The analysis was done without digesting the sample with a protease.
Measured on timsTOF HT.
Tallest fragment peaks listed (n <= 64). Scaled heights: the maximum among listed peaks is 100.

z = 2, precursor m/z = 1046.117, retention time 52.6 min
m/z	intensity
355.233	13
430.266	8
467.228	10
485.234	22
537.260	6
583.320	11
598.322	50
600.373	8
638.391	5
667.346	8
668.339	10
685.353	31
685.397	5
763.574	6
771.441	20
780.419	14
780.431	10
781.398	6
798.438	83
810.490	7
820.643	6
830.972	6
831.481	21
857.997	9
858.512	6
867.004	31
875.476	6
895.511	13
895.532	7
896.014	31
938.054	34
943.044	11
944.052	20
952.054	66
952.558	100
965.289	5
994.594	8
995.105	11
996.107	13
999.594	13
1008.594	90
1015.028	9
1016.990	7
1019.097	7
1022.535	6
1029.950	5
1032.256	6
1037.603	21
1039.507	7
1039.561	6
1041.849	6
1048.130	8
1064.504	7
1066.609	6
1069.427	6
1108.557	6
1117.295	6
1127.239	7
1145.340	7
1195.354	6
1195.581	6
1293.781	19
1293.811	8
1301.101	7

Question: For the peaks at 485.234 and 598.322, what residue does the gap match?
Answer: Spacing 113.088 -> leucine or isoleucine (L/I), residue mass 113.084.

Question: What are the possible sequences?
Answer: [Acetyl]-ADKQISLPAKLINGGIAGLIG - 0.99

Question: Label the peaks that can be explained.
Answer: internal-IAGL 355.233; y(5) 430.266; b(4)-H2O 467.228; b(4) 485.234; b(5) 598.322; y(7) 600.373; b(6)-H2O 667.346; b(6) 685.353; y(9) 771.441; b(7)-H2O 780.419; b(7)-NH3 781.398; b(7) 798.438; b(16)²⁺ 831.481; b(17)-H2O²⁺ 857.997; b(17)²⁺ 867.004; b(18)²⁺ 895.511; b(19)-H2O²⁺ 943.044; b(19)²⁺ 952.054; b(19)²⁺ iso1 952.558; b(20)-H2O²⁺ 999.594; b(20)²⁺ 1008.594; precursor-NH3²⁺ 1037.603; y(14) 1293.781

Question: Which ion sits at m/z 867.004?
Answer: m/z 867.004 corresponds to b(17)²⁺, i.e. the first 17 residues (ADKQISLPAKLINGGIA), charge 2+.

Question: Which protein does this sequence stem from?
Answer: Mitochondrial glutamate carrier 1 (Slc25a22, Q9D6M3), residues 2 to 22.